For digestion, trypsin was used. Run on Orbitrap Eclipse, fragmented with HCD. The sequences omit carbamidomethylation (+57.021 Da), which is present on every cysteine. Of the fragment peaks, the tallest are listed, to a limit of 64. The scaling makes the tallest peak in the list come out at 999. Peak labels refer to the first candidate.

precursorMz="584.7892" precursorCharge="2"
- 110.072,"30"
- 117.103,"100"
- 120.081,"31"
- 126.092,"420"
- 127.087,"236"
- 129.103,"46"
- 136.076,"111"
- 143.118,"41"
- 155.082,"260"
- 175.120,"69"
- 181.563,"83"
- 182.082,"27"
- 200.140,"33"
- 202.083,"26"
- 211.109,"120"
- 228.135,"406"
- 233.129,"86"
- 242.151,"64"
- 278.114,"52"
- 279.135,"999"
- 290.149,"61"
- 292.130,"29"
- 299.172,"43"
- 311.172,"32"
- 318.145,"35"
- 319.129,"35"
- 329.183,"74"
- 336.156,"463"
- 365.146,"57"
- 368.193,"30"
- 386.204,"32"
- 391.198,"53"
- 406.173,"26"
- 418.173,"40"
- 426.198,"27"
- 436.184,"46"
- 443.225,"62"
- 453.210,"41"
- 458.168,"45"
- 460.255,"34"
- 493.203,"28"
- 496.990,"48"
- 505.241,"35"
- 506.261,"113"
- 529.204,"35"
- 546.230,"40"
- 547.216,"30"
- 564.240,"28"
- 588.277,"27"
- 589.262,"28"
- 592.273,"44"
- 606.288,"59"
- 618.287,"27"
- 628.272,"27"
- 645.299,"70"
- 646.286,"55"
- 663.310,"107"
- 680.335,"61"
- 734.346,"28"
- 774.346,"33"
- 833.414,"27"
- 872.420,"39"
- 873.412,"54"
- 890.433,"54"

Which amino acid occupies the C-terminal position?
Tyrosine (Y)

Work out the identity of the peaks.
182.082	y_1
279.135	y_2
336.156	y_3
506.261	y_4
228.135	b_2
391.198	b_3
505.241	b_4
592.273	b_5
663.310	b_6
833.414	b_7
890.433	b_8
318.145	y_3-H2O
211.109	b_2-NH3
645.299	b_6-H2O
646.286	b_6-NH3
872.420	b_8-H2O
873.412	b_8-NH3
200.140	a_2
127.087	GP-CO internal
155.082	GP internal
202.083	NS internal
242.151	AK[Acetyl] internal
278.114	YN internal
292.130	QY internal
299.172	AK[Acetyl]G internal
311.172	SAK[Acetyl]-H2O internal
329.183	SAK[Acetyl] internal
365.146	YNS internal
386.204	SAK[Acetyl]G internal
406.173	QYN internal
436.184	YNSA internal
443.225	NSAK[Acetyl] internal
493.203	QYNS internal
126.092	imm K(ac)-NH3
136.076	imm Y
143.118	imm K(ac)

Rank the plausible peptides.
VQYNSAK[Acetyl]GPY
Certainty: 0.99

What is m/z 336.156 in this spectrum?
You are looking at y_3 at m/z 336.156, which corresponds to the last 3 residues (GPY), charge 1+.

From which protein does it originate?
NADP-specific glutamate dehydrogenase 1 (GDH1, P07262), residues 64 to 73.

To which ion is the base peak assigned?
m/z 279.135 is labelled y_2, which refers to the last 2 residues (PY), charge 1+.